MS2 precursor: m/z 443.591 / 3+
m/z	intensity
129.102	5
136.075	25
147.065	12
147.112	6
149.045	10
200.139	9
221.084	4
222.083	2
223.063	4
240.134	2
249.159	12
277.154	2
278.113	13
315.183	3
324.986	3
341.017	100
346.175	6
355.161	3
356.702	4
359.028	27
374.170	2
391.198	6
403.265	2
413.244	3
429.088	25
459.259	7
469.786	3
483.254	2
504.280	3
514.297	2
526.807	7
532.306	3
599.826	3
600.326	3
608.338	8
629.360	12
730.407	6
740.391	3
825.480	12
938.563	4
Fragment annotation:
- 147.112: y1
- 403.265: y3
- 532.306: y4
- 629.360: y5
- 315.183: y5^2
- 356.702: y6^2
- 825.480: y7
- 413.244: y7^2
- 938.563: y8
- 469.786: y8^2
- 526.807: y9^2
- 608.338: y10^2
- 277.154: b2
- 391.198: b3
- 504.280: b4
- 129.102: y1-H2O
- 514.297: y4-H2O
- 599.826: y10-NH3^2
- 374.170: b3-NH3
- 249.159: a2
- 355.161: internal PEQ
- 483.254: internal PEQK
- 136.075: immonium Y
- 600.326: y10-NH3^2 isotope
Suggested sequence: IYNILT[Dehydrated]PEQKK 75%

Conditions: Species: Escherichia coli. Proteolysis: trypsin. Note that the instrument was Orbitrap Astral.